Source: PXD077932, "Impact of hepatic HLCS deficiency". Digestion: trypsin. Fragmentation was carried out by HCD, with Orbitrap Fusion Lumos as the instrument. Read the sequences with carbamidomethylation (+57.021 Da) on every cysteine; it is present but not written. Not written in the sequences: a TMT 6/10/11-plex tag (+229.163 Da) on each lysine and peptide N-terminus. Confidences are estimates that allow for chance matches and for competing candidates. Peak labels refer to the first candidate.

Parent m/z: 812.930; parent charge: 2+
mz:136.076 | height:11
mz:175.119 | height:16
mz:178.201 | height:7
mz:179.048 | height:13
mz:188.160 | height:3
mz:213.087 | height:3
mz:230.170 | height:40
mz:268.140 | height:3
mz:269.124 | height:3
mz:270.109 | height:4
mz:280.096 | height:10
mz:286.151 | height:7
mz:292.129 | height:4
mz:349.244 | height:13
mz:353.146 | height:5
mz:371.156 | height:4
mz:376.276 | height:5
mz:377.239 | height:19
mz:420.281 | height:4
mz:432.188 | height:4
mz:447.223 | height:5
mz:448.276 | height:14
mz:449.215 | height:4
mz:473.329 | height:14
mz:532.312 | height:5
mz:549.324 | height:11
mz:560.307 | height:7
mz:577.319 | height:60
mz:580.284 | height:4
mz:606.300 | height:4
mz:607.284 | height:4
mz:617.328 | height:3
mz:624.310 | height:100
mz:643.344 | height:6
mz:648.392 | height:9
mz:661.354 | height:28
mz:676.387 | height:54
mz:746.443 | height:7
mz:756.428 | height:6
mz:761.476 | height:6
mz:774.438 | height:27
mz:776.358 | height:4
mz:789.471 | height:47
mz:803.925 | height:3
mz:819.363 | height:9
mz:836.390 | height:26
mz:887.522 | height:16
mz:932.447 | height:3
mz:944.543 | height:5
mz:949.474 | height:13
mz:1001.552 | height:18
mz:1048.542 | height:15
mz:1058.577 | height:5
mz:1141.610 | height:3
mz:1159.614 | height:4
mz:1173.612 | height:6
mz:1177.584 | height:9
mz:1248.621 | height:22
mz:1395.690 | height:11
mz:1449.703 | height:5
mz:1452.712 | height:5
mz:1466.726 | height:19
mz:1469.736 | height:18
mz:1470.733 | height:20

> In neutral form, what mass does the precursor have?
In daltons, 1623.845, from (m/z − 1.00728) × 2.

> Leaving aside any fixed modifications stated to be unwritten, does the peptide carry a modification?
Modifications to report: none.

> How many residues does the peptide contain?
12 residues.

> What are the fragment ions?
624.310 y5 | 577.319 b3 | 676.387 b4 | 789.471 b5 | 230.170 intact tag | 836.390 y7 | 1248.621 y11 | 377.239 b1 | 1001.552 b7 | 175.119 y1 | 1048.542 y9 | 448.276 b2 | 949.474 y8 | 349.244 a1 | 549.324 a3 | 136.076 immonium Y | 819.363 y7-NH3 | 1177.584 y10 | 648.392 a4 | 286.151 y2-NH3 | 761.476 a5 | 1058.577 b8 | 449.215 y3-NH3 | 420.281 a2 | 292.129 internal YQ | 270.109 internal PDG | 607.284 y5-NH3 | 606.300 y5-H2O | 371.156 internal PDGT | 1159.614 b9 | 803.925 prec-H2O^2+ | 1141.610 b9-H2O | 932.447 y8-NH3 | 213.087 internal PD

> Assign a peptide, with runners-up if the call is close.
FAEVLPDGTYQR
Assignment confidence: 99%

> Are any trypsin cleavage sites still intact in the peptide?
None were missed.